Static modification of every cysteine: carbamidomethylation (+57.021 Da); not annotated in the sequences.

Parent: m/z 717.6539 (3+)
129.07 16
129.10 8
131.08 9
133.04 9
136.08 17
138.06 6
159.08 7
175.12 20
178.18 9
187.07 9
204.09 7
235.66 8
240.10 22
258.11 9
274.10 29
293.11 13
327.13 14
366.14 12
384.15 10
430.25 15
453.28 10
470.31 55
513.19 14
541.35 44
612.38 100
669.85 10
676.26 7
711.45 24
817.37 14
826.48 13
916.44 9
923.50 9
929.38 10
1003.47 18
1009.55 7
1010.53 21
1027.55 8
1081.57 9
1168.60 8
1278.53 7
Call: EQSGEYECSASN[Ammonia-loss]DVAAPVVR, leaning, 75%
Identified fragments: SA-28 internal (131.08); immonium C(cam) (133.04); immonium Y (136.08); SA internal (159.08); y1 (175.12); GE internal (187.07); y4(2+) (235.66); b2-18 (240.10); b2 (258.11); SGE internal (274.10); EY internal (293.11); b3-18 (327.13); b4-18 (384.15); y4-17 (453.28); y4 (470.31); b5-18 (513.19); y5 (541.35); y6 (612.38); b6-18 (676.26); y7 (711.45); y8 (826.48); y9 (923.50); y10 (1010.53); y11 (1081.57); y12 (1168.60)

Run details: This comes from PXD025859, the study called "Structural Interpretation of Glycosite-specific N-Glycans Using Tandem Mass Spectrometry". Sample details: organism: Mus musculus; material: brain; treatment: hexosaminidase. Digestion enzyme: trypsin. The fragmentation method was HCD, and the measurements were made on Orbitrap Fusion Lumos.